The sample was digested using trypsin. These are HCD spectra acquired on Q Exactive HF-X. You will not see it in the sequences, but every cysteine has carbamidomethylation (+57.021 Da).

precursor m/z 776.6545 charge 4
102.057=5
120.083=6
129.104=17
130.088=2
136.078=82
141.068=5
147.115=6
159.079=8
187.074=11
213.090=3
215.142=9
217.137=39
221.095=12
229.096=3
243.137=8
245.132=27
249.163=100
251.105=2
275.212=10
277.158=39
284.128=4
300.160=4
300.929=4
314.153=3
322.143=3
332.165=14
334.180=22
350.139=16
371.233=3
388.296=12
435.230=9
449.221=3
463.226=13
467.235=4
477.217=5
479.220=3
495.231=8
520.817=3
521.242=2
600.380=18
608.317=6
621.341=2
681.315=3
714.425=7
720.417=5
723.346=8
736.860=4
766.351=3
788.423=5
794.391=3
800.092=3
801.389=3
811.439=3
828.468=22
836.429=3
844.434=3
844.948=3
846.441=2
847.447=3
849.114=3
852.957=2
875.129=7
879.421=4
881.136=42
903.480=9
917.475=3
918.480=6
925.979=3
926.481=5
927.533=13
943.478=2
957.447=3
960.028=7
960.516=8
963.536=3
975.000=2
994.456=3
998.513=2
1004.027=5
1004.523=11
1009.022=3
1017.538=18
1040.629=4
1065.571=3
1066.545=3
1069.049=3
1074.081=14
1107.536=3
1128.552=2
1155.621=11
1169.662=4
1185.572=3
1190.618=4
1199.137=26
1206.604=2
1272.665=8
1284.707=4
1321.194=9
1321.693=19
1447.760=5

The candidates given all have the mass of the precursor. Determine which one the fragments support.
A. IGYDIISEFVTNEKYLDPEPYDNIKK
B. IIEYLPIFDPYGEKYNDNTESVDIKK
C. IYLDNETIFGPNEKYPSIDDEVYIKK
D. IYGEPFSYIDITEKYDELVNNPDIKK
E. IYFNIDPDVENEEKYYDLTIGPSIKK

Candidate D.

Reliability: 0.99
Explained peaks:
- 249.163: a2
- 136.078: imm. Y
- 881.136: y22³⁺
- 277.158: b2
- 217.137: internal-PF-CO
- 245.132: internal-PF
- 1199.137: y20²⁺
- 828.468: y7
- 334.180: b3
- 1321.693: y22²⁺ iso1
- 600.380: y5
- 1017.538: y17²⁺
- 129.104: y1-H2O
- 350.139: internal-YGE
- 332.165: internal-PFS
- 1074.081: y18²⁺
- 463.226: b4
- 927.533: y8
- 221.095: internal-YG
- 388.296: y3
- 1155.621: y19²⁺
- 187.074: internal-GE
- 275.212: y2
- 435.230: a4
- 903.480: y15²⁺
- 1321.194: y22²⁺
- 215.142: internal-IT
- 1272.665: y21²⁺
- 243.137: internal-EL
- 159.079: internal-GE-CO
- 723.346: internal-PFSYID
- 495.231: internal-PFSY
- 960.028: y16²⁺
- 714.425: y6
- 120.083: imm. F
- 147.115: y1
- 608.317: internal-PFSYI
- 102.057: imm. E
- 1447.760: y12
- 1284.707: y11
- 284.128: internal-GEP
- 1169.662: y10
- 1040.629: y9
- 1190.618: y20-NH3²⁺
- 314.153: internal-PFS-H2O
- 1009.022: y17-NH3²⁺
- 811.439: y7-NH3
- 1065.571: y18-NH3²⁺
- 957.447: b8
- 229.096: internal-NN
- 479.220: internal-SYID
- 520.817: y9²⁺
- 213.090: internal-PD
- 794.391: b7
- 844.434: y14-NH3²⁺
- 1185.572: b10
- 251.105: internal-SY
- 130.088: y1-NH3
- 852.957: y14²⁺